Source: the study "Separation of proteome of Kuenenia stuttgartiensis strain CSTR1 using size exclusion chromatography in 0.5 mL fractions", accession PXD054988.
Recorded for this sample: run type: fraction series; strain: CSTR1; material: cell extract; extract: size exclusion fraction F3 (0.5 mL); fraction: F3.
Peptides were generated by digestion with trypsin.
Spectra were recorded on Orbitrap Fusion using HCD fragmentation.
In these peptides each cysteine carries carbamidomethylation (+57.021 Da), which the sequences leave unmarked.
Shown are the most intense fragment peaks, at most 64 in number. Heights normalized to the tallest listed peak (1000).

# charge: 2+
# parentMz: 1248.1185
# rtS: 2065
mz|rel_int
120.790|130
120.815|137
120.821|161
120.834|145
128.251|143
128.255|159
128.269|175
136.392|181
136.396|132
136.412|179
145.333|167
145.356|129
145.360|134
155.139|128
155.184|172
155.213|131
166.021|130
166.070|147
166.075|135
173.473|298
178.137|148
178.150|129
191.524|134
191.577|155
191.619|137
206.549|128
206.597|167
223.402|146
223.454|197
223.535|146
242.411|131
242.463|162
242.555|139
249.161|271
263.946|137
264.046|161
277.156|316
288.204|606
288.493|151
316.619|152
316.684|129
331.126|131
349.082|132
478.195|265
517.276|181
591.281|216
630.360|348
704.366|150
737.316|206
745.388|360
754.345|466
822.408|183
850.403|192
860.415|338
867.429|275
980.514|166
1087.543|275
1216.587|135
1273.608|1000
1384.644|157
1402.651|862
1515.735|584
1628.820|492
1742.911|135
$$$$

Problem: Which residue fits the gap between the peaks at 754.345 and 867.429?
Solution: The peaks are 113.084 apart, matching leucine or isoleucine (L/I) with residue mass 113.084.

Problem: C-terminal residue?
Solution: Arginine, symbol R.

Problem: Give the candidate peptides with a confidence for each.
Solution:
#1 YIFSNEILIEGENIDDLNDLR [very strong]

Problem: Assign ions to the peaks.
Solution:
249.16  a2
277.16  b2
288.20  y2
331.13  internal SNE
478.20  internal FSNE
517.28  y4
630.36  y5
737.32  b6-NH3
745.39  y6
754.35  b6
850.40  b7-NH3
860.42  y7
867.43  b7
980.51  b8
1087.54  y9
1216.59  y10
1273.61  y11
1384.64  y12-H2O
1402.65  y12
1515.74  y13
1628.82  y14